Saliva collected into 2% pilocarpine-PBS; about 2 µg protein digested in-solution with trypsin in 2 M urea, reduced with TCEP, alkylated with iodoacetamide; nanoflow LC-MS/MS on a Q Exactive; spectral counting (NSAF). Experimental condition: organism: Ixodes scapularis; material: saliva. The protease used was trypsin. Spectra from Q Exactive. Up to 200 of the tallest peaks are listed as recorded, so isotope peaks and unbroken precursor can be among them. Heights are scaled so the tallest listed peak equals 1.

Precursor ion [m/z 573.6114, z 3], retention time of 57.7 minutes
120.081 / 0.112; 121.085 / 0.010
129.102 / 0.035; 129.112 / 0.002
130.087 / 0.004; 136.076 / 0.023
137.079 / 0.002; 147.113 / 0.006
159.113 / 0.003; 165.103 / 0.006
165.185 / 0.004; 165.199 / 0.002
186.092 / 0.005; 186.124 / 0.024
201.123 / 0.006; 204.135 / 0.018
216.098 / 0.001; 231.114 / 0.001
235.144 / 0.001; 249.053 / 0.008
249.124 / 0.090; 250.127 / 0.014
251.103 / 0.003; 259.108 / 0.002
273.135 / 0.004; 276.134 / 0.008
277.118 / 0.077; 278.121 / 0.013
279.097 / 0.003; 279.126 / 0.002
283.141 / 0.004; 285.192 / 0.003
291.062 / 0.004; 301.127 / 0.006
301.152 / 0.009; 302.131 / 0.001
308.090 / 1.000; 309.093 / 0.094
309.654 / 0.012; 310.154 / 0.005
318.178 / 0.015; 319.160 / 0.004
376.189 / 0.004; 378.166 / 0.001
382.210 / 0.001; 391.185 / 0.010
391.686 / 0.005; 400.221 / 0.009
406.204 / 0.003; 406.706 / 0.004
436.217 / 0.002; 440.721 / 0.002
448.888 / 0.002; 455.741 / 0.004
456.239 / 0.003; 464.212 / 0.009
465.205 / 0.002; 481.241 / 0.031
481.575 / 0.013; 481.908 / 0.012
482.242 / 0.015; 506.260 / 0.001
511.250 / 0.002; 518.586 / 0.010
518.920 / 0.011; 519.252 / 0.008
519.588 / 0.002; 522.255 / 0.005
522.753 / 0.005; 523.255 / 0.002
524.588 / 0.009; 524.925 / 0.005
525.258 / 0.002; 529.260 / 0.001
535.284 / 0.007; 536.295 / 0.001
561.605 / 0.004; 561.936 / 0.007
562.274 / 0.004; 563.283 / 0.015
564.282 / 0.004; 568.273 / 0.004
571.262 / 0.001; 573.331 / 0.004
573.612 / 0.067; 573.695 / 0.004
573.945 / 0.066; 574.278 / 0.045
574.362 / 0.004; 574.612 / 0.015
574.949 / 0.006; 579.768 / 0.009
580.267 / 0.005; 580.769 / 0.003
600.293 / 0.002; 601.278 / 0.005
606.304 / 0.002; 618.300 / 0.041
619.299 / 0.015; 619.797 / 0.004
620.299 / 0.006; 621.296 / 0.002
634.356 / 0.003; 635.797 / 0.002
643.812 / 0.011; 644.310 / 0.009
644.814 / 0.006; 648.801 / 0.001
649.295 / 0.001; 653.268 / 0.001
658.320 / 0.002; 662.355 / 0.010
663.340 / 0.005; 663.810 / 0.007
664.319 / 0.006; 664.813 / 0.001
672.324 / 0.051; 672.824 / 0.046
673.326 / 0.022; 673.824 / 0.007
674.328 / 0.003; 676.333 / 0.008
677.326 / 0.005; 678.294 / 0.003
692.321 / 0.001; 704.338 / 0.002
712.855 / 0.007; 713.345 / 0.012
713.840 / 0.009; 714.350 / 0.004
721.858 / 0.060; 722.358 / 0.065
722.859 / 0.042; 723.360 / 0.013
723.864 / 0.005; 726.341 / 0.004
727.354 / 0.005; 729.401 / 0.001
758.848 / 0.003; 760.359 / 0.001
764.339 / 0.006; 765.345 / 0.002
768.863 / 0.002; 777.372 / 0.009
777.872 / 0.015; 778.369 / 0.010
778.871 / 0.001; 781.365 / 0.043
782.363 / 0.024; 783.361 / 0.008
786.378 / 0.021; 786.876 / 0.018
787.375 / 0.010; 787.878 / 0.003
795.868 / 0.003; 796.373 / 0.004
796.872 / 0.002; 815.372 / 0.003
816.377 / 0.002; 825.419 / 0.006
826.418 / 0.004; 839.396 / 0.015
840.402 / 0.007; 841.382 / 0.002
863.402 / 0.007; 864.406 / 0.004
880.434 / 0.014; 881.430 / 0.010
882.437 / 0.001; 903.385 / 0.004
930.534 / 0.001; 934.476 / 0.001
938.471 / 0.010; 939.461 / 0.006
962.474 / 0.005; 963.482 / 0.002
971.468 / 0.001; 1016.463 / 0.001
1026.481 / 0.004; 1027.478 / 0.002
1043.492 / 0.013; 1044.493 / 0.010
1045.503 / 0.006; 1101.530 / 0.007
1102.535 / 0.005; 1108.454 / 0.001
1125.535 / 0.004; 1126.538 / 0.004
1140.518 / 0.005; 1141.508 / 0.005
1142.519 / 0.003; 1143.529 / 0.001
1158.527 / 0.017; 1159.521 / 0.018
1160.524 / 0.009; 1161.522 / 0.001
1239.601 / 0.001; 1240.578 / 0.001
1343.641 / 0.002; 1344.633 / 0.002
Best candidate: FEVGKDYVYHYNGK [0.99]
Modifications: none
Elemental formula: C81H111N19O23
Matched intensity: 53%
Backbone bonds with an ion: 13 of 13
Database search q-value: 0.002
Observed mass: 1717.812 Da
Peptide ends: one end was not made by the enzyme
Residues whose order the peaks leave open: none
Ions assigned: {"147.11": "y1", "204.14": "y2", "318.18": "y3", "481.24": "y4", "618.30": "y5", "309.65": "y5²⁺", "781.37": "y6", "391.19": "y6²⁺", "880.43": "y7", "440.72": "y7²⁺", "1043.49": "y8", "522.26": "y8²⁺", "1158.53": "y9", "579.77": "y9²⁺", "643.81": "y10²⁺", "1343.64": "y11", "672.32": "y11²⁺", "721.86": "y12²⁺", "481.58": "y12³⁺", "786.38": "y13²⁺", "524.59": "y13³⁺", "277.12": "b2", "376.19": "b3", "676.33": "b6", "839.40": "b7", "938.47": "b8", "1101.53": "b9", "129.10": "y1-H2O", "130.09": "y1-NH3", "186.12": "y2-H2O", "301.15": "y3-NH3", "464.21": "y4-NH3", "601.28": "y5-NH3", "764.34": "y6-NH3", "863.40": "y7-NH3", "1140.52": "y9-H2O", "663.81": "y11-NH3²⁺", "712.86": "y12-H2O²⁺", "713.35": "y12-NH3²⁺", "777.37": "y13-H2O²⁺", "777.87": "y13-NH3²⁺", "259.11": "b2-H2O", "658.32": "b6-H2O", "692.32": "b11-H2O²⁺", "249.12": "a2", "573.61": "precursor³⁺", "285.19": "int. VGK", "378.17": "int. DYV", "400.22": "int. VGKD", "506.26": "int. KDYV", "120.08": "F immonium", "136.08": "Y immonium", "121.09": "F immonium+i", "137.08": "Y immonium+i", "250.13": "a2+i", "278.12": "b2+i", "279.13": "b2+2i", "310.15": "y5²⁺+i", "391.69": "y6²⁺+i", "481.91": "y12³⁺+i", "482.24": "y12³⁺+2i", "522.75": "y8²⁺+i", "523.26": "y8²⁺+2i", "524.93": "y13³⁺+i", "525.26": "y13³⁺+2i", "573.95": "precursor³⁺+i", "574.28": "precursor³⁺+2i", "574.61": "precursor³⁺+3i", "580.27": "y9²⁺+i", "580.77": "y9²⁺+2i", "619.30": "y5+i", "620.30": "y5+2i", "621.30": "y5+3i", "644.31": "y10²⁺+i", "644.81": "y10²⁺+2i", "672.82": "y11²⁺+i", "673.33": "y11²⁺+2i", "673.82": "y11²⁺+3i", "713.84": "y12-NH3²⁺+i", "722.36": "y12²⁺+i", "722.86": "y12²⁺+2i", "723.36": "y12²⁺+3i", "765.35": "y6-NH3+i", "778.37": "y13-NH3²⁺+i", "778.87": "y13-NH3²⁺+2i", "782.36": "y6+i", "783.36": "y6+2i", "786.88": "y13²⁺+i", "787.38": "y13²⁺+2i", "787.88": "y13²⁺+3i", "840.40": "b7+i", "864.41": "y7-NH3+i", "881.43": "y7+i", "882.44": "y7+2i", "1044.49": "y8+i", "1045.50": "y8+2i", "1102.54": "b9+i", "1159.52": "y9+i", "1160.52": "y9+2i", "1161.52": "y9+3i", "1344.63": "y11+i"}